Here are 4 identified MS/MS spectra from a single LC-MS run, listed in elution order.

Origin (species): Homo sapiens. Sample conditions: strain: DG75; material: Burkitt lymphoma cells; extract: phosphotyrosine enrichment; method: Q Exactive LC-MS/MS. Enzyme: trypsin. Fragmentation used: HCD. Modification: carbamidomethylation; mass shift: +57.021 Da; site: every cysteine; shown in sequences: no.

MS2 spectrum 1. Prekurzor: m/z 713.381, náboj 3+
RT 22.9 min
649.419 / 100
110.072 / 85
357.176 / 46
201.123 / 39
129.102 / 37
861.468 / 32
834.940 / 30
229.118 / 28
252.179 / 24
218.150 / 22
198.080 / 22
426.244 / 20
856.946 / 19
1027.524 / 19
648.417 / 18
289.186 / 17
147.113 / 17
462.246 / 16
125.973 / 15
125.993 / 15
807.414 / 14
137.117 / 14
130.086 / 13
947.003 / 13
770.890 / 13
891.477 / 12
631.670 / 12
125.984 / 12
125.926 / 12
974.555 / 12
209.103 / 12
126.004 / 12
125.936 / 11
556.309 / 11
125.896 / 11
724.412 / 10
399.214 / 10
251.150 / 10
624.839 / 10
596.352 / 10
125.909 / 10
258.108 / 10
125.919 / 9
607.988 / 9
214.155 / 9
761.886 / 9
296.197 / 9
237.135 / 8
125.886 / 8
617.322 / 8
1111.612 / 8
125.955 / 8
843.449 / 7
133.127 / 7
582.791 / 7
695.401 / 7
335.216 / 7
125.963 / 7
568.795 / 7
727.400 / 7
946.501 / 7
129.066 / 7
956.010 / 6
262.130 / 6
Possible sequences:
1. VEQIKEYHHLHQAVHAAK (99%)
Peak assignments:
649.419 / 100 n/a
110.072 / 85 immonium H
357.176 / 46 b(3)
201.123 / 39 a(2)
129.102 / 37 y(1)-H2O
861.468 / 32 y(8)
834.940 / 30 y(14)++
229.118 / 28 b(2)
252.179 / 24 n/a
218.150 / 22 y(2)
198.080 / 22 n/a
426.244 / 20 y(4)
856.946 / 19 b(14)++
1027.524 / 19 b(8)
648.417 / 18 n/a
289.186 / 17 y(3)
147.113 / 17 y(1)
462.246 / 16 n/a
125.973 / 15 n/a
125.993 / 15 n/a
807.414 / 14 b(13)++
137.117 / 14 n/a
130.086 / 13 y(1)-NH3
947.003 / 13 y(16)-NH3++
770.890 / 13 y(13)++
891.477 / 12 y(15)++
631.670 / 12 n/a
125.984 / 12 n/a
125.926 / 12 n/a
974.555 / 12 y(9)
209.103 / 12 HA internal
126.004 / 12 n/a
125.936 / 11 n/a
556.309 / 11 y(10)++
125.896 / 11 n/a
724.412 / 10 y(7)
399.214 / 10 n/a
251.150 / 10 HL internal
624.839 / 10 y(11)++
596.352 / 10 y(6)
125.909 / 10 n/a
258.108 / 10 EQ internal
125.919 / 9 n/a
607.988 / 9 n/a
214.155 / 9 n/a
761.886 / 9 y(13)-H2O++
296.197 / 9 n/a
237.135 / 8 VH internal
125.886 / 8 n/a
617.322 / 8 n/a
1111.612 / 8 y(10)
125.955 / 8 n/a
843.449 / 7 n/a
133.127 / 7 n/a
582.791 / 7 b(9)++
695.401 / 7 n/a
335.216 / 7 n/a
125.963 / 7 n/a
568.795 / 7 n/a
727.400 / 7 b(6)
946.501 / 7 y(16)-H2O++
129.066 / 7 n/a
956.010 / 6 n/a
262.130 / 6 n/a

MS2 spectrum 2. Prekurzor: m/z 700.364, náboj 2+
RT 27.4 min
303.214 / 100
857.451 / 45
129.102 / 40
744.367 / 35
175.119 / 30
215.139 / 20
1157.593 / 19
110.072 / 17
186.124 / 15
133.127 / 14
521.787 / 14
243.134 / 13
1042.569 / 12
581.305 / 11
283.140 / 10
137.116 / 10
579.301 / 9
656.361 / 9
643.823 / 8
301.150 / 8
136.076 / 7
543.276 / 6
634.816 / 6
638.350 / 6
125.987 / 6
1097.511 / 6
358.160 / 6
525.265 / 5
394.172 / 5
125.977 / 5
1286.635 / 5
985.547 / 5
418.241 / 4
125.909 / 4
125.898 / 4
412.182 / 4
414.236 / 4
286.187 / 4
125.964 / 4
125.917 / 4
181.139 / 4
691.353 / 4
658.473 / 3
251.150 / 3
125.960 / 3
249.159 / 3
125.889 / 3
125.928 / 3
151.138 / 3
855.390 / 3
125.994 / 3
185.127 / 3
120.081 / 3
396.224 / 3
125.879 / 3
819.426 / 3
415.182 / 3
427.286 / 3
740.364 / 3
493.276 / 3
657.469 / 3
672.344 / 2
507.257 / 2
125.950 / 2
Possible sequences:
1. IEDGKLYYDKR (99%)
Peak assignments:
303.214 / 100 y(2)
857.451 / 45 y(6)
129.102 / 40 n/a
744.367 / 35 y(5)
175.119 / 30 y(1)
215.139 / 20 a(2)
1157.593 / 19 y(9)
110.072 / 17 n/a
186.124 / 15 GK internal
133.127 / 14 n/a
521.787 / 14 y(8)++
243.134 / 13 b(2)
1042.569 / 12 y(8)
581.305 / 11 y(4)
283.140 / 10 n/a
137.116 / 10 n/a
579.301 / 9 y(9)++
656.361 / 9 b(6)
643.823 / 8 y(10)++
301.150 / 8 DGK internal
136.076 / 7 immonium Y
543.276 / 6 b(5)
634.816 / 6 y(10)-H2O++
638.350 / 6 b(6)-H2O
125.987 / 6 n/a
1097.511 / 6 b(9)
358.160 / 6 b(3)
525.265 / 5 b(5)-H2O
394.172 / 5 n/a
125.977 / 5 n/a
1286.635 / 5 y(10)
985.547 / 5 y(7)
418.241 / 4 y(3)
125.909 / 4 n/a
125.898 / 4 n/a
412.182 / 4 n/a
414.236 / 4 DGKL internal
286.187 / 4 y(2)-NH3
125.964 / 4 n/a
125.917 / 4 n/a
181.139 / 4 n/a
691.353 / 4 precursor-H2O++
658.473 / 3 n/a
251.150 / 3 n/a
125.960 / 3 n/a
249.159 / 3 n/a
125.889 / 3 n/a
125.928 / 3 n/a
151.138 / 3 n/a
855.390 / 3 n/a
125.994 / 3 n/a
185.127 / 3 n/a
120.081 / 3 n/a
396.224 / 3 n/a
125.879 / 3 n/a
819.426 / 3 b(7)
415.182 / 3 b(4)
427.286 / 3 n/a
740.364 / 3 n/a
493.276 / 3 y(7)++
657.469 / 3 n/a
672.344 / 2 n/a
507.257 / 2 n/a
125.950 / 2 n/a

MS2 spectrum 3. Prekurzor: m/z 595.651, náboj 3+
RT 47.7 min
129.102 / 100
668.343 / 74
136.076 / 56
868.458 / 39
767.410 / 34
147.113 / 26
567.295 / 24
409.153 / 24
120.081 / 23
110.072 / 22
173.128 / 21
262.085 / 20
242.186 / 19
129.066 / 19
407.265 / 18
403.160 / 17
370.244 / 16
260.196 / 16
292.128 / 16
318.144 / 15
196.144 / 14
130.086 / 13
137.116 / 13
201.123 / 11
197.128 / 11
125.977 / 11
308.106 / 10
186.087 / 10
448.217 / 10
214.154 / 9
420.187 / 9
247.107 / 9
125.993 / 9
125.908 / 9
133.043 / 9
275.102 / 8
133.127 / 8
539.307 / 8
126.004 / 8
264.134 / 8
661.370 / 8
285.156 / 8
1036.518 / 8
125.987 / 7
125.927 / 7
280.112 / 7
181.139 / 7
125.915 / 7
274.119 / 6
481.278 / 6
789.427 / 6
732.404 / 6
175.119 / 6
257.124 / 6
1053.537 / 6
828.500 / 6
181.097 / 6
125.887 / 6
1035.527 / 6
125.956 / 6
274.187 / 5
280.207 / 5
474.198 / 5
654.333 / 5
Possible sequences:
1. IKQYQAGQTVTCFLK (99%)
Peak assignments:
129.102 / 100 y(1)-H2O
668.343 / 74 y(5)
136.076 / 56 immonium Y
868.458 / 39 y(7)
767.410 / 34 y(6)
147.113 / 26 y(1)
567.295 / 24 y(4)
409.153 / 24 TCF internal
120.081 / 23 immonium F
110.072 / 22 n/a
173.128 / 21 TV-CO internal
262.085 / 20 TC internal
242.186 / 19 b(2)
129.066 / 19 AG internal
407.265 / 18 y(3)
403.160 / 17 n/a
370.244 / 16 b(3)
260.196 / 16 y(2)
292.128 / 16 QY internal
318.144 / 15 n/a
196.144 / 14 n/a
130.086 / 13 y(1)-NH3
137.116 / 13 n/a
201.123 / 11 TV internal
197.128 / 11 n/a
125.977 / 11 n/a
308.106 / 10 CF internal
186.087 / 10 GQ internal
448.217 / 10 n/a
214.154 / 9 n/a
420.187 / 9 QYQ internal
247.107 / 9 n/a
125.993 / 9 n/a
125.908 / 9 n/a
133.043 / 9 immonium C(cam)
275.102 / 8 n/a
133.127 / 8 n/a
539.307 / 8 n/a
126.004 / 8 n/a
264.134 / 8 QY-CO internal
661.370 / 8 b(5)
285.156 / 8 n/a
1036.518 / 8 y(9)-NH3
125.987 / 7 n/a
125.927 / 7 n/a
280.112 / 7 CF-CO internal
181.139 / 7 n/a
125.915 / 7 n/a
274.119 / 6 n/a
481.278 / 6 n/a
789.427 / 6 b(7)
732.404 / 6 b(6)
175.119 / 6 n/a
257.124 / 6 QAG internal
1053.537 / 6 y(9)
828.500 / 6 n/a
181.097 / 6 n/a
125.887 / 6 n/a
1035.527 / 6 y(9)-H2O
125.956 / 6 n/a
274.187 / 5 n/a
280.207 / 5 n/a
474.198 / 5 n/a
654.333 / 5 n/a

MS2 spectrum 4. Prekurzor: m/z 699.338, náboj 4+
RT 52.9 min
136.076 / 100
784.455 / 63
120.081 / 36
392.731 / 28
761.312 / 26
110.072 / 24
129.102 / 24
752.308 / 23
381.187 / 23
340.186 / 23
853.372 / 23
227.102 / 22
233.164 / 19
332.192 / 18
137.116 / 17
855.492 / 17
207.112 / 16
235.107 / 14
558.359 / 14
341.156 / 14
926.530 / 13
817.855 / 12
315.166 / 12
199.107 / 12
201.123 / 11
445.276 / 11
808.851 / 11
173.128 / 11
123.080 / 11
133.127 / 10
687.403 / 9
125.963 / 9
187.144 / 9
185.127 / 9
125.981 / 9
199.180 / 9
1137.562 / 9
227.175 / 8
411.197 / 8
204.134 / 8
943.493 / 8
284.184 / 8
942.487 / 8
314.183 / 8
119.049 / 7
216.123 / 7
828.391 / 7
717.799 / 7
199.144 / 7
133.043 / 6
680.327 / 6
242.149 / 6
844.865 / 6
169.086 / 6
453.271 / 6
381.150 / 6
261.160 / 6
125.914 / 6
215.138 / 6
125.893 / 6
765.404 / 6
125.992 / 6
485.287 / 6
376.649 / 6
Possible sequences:
1. GNKDYHLQTCCGSLAYAAPELIQGK (99%)
Peak assignments:
136.076 / 100 immonium Y
784.455 / 63 y(7)
120.081 / 36 n/a
392.731 / 28 y(7)++
761.312 / 26 b(13)++
110.072 / 24 immonium H
129.102 / 24 y(1)-H2O
752.308 / 23 b(13)-H2O++
381.187 / 23 n/a
340.186 / 23 PEL internal
853.372 / 23 b(15)++
227.102 / 22 PE internal
233.164 / 19 n/a
332.192 / 18 y(3)
137.116 / 17 n/a
855.492 / 17 y(8)
207.112 / 16 AY-CO internal
235.107 / 14 AY internal
558.359 / 14 y(5)
341.156 / 14 n/a
926.530 / 13 y(9)
817.855 / 12 b(14)++
315.166 / 12 y(3)-NH3
199.107 / 12 PE-CO internal
201.123 / 11 SL internal
445.276 / 11 y(4)
808.851 / 11 b(14)-H2O++
173.128 / 11 SL-CO internal
123.080 / 11 n/a
133.127 / 10 n/a
687.403 / 9 y(6)
125.963 / 9 n/a
187.144 / 9 n/a
185.127 / 9 LA internal
125.981 / 9 n/a
199.180 / 9 LI-CO internal
1137.562 / 9 n/a
227.175 / 8 LI internal
411.197 / 8 n/a
204.134 / 8 y(2)
943.493 / 8 n/a
284.184 / 8 n/a
942.487 / 8 n/a
314.183 / 8 y(3)-H2O
119.049 / 7 n/a
216.123 / 7 n/a
828.391 / 7 b(7)
717.799 / 7 b(12)++
199.144 / 7 n/a
133.043 / 6 immonium C(cam)
680.327 / 6 n/a
242.149 / 6 LQ internal
844.865 / 6 b(15)-NH3++
169.086 / 6 n/a
453.271 / 6 PELI internal
381.150 / 6 n/a
261.160 / 6 n/a
125.914 / 6 n/a
215.138 / 6 n/a
125.893 / 6 n/a
765.404 / 6 n/a
125.992 / 6 n/a
485.287 / 6 n/a
376.649 / 6 n/a